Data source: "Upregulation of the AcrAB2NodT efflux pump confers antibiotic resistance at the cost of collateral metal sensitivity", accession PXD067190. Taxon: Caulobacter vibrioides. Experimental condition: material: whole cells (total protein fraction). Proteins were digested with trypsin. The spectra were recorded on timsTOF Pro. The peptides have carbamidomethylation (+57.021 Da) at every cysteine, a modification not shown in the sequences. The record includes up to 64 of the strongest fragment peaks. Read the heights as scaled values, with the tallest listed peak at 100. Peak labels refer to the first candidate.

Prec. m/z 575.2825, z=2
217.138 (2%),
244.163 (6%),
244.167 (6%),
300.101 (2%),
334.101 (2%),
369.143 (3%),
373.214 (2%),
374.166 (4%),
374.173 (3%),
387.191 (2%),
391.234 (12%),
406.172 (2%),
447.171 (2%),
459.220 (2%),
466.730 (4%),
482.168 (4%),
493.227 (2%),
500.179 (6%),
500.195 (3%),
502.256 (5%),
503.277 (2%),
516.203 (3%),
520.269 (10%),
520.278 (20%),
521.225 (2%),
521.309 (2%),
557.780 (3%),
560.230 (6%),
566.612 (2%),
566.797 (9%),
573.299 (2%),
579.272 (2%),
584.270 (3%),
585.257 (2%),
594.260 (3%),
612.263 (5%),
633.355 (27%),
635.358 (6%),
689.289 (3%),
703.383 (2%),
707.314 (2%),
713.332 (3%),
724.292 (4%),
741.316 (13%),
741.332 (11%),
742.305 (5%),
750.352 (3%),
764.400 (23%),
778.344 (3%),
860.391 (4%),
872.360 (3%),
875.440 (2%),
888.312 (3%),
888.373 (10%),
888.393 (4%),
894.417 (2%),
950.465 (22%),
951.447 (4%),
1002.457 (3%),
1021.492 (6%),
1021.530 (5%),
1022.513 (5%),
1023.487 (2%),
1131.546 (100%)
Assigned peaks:
m/z 244.167: y2 +PK
m/z 391.234: y3 +F
m/z 520.278: y4 +E
m/z 633.355: y5 +L
m/z 764.400: y6 +M
m/z 950.465: y8 +GE
m/z 1021.492: y9 +A
m/z 875.440: y7-18
m/z 466.730: y8-18^2+
m/z 369.143: b4-17
m/z 500.179: b5-17
m/z 741.316: b7-18
m/z 742.305: b7-17
m/z 888.393: b8-18
m/z 374.173: internal EML
Ranking:
1. QAGEMLEFPK [almost certain]
Mods: none; Chemical formula: C51H80N12O16S; Precursor mass error: -2.7 ppm; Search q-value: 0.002; Protein's organism: Caulobacter vibrioides; Neutral mass: 1148.550 Da; Order not shown by the fragments: G3-E4, P9-K10